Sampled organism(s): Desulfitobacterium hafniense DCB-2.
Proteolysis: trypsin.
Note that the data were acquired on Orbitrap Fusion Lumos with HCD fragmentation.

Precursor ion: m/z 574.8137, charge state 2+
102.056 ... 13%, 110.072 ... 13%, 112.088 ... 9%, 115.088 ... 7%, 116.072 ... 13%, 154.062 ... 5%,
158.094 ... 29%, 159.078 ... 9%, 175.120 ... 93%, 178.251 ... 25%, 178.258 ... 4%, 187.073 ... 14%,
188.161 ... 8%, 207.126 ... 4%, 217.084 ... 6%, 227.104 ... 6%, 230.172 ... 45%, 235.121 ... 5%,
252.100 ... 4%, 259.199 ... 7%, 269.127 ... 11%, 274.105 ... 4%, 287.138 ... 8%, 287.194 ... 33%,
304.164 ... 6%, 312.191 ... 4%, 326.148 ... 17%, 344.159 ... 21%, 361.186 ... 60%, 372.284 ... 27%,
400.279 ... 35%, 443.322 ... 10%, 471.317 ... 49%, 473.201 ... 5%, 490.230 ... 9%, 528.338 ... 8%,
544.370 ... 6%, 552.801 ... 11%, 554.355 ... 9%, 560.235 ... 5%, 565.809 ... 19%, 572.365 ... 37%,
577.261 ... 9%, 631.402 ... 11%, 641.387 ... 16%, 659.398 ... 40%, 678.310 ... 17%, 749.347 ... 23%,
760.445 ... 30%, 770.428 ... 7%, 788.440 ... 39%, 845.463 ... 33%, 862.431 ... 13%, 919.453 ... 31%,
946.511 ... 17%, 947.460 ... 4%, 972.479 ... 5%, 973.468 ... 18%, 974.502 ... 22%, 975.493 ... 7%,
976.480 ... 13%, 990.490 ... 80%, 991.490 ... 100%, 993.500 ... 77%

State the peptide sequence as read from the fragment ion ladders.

Precursor at m/z 574.8137 and 2+, hence neutral mass 1147.613 Da.

y ladder, read from the C-terminal end, beginning with water plus a proton (19.018):
y1 175.120: +156.102 = R
y2 304.164: +129.044 = E
y3 361.186: +57.022 = G
y4 490.230: +129.044 = E
y5 577.261: +87.031 = S
y6 678.310: +101.049 = T
y7 749.347: +71.037 = A
y8 862.431: +113.084 = L/I
Taking the last y ion from MH+ leaves 286.19 = G with the terminal +229.16

Here is the b series, read from the N-terminus and starting from a proton (1.007):
b1 287.194: +286.187 = G with the terminal +229.16
b2 400.279: +113.085 = L/I
b3 471.317: +71.038 = A
b4 572.365: +101.048 = T
b5 659.398: +87.033 = S
b6 788.440: +129.042 = E
b7 845.463: +57.023 = G
b8 974.502: +129.039 = E
Remainder from the last b ion to MH+ minus water: 156.11 = R

The match is the peptide [+229.1629]-GLATSEGER. Its calculated mass is 1147.604 Da. Caveat: nothing in these steps tells L from I.

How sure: 99%
Labelled peaks:
175.120 → y1
304.164 → y2
361.186 → y3
490.230 → y4
577.261 → y5
678.310 → y6
749.347 → y7
862.431 → y8
287.194 → b1
400.279 → b2
471.317 → b3
572.365 → b4
659.398 → b5
788.440 → b6
845.463 → b7
974.502 → b8
158.094 → y1-NH3
287.138 → y2-NH3
344.159 → y3-NH3
473.201 → y4-NH3
560.235 → y5-NH3
554.355 → b4-H2O
641.387 → b5-H2O
770.428 → b6-H2O
259.199 → a1
372.284 → a2
443.322 → a3
544.370 → a4
631.402 → a5
760.445 → a6
946.511 → a8
565.809 → p-H2O++
159.078 → internal EG-CO
187.073 → internal EG
217.084 → internal SE
274.105 → internal SEG
102.056 → imm E
112.088 → imm R-NH3
230.172 → cleaved tag